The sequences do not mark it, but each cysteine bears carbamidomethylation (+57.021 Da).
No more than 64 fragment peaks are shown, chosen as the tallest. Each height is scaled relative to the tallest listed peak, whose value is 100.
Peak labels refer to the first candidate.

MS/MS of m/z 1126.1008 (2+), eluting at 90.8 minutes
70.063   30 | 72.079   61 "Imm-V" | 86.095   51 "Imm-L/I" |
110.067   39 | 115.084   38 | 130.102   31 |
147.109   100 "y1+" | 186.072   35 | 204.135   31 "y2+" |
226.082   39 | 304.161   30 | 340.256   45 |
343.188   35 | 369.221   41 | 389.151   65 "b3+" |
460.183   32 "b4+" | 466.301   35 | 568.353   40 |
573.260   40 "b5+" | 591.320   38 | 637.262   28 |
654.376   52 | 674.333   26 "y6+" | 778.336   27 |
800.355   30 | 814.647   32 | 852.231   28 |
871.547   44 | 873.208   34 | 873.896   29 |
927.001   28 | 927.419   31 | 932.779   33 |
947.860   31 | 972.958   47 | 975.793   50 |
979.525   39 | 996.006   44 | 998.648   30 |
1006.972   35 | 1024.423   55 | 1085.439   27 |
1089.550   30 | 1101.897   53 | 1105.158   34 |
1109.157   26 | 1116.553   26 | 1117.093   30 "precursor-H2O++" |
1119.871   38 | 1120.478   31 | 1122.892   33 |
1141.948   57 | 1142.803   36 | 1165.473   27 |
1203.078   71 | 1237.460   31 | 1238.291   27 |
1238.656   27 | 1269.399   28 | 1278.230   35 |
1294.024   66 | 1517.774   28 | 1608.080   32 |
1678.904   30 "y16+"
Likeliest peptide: ECVALLLEHGAAVTLQNLDGK - 75%; or CEVALLLEHGAAVTLQNLDGK - 10%

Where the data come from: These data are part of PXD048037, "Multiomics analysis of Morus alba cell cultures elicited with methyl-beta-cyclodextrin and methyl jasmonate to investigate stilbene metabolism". The sample analysed here came from Morus alba. Morus alba cell suspension cultures were elicited with methyl-beta-cyclodextrin plus methyl jasmonate to study stilbene biosynthesis. Elicited and control cultures were sampled over a time course, and label-free proteomics was run at 24, 48 and 72 hours alongside RNA-seq used to reannotate the genome. Cleaved with trypsin. The peptide ions were fragmented by CID; the mass spectrometer was 6550 iFunnel Q-TOF LC/MS.